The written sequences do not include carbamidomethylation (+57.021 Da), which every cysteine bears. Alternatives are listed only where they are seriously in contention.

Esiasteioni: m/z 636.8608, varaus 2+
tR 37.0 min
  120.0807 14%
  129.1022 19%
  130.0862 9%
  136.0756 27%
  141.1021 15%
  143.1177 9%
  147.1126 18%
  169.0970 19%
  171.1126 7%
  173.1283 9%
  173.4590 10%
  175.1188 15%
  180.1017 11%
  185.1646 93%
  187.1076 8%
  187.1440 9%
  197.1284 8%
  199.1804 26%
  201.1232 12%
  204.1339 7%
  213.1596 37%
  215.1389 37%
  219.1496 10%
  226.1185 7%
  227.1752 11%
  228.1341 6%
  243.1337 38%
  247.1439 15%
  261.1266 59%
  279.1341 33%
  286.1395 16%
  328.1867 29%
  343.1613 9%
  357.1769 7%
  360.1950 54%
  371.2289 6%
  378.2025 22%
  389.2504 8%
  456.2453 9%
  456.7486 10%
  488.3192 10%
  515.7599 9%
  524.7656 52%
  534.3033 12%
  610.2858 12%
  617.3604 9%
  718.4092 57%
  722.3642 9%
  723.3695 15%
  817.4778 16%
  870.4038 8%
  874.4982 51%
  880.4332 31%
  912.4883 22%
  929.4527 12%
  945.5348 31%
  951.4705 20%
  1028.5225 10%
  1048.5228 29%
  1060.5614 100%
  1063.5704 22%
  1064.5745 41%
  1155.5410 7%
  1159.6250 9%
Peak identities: 175.12 y1 | 185.16 a2 | 213.16 b2 | 228.13 internal AGV | 286.14 internal VDA | 328.19 b3 | 343.16 internal VDAG | 389.25 y3 | 456.25 b5 | 488.32 y4 | 617.36 y5 | 718.41 y6 | 817.48 y7 | 874.50 y8 | 945.53 y9 | 1060.56 y10 | 1159.63 y11
Proposed sequence: IVDAGVTEVTIR, very high
Modified residues: none | Monoisotopic mass: 1271.7085 Da | Mass error: -1.2 ppm | Cleavages seen: 10 of 11 | Order not shown by the fragments: T10-I11

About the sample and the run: The peptides come from proteins digested with trypsin. Fragmentation was carried out by HCD, with Orbitrap Fusion as the instrument.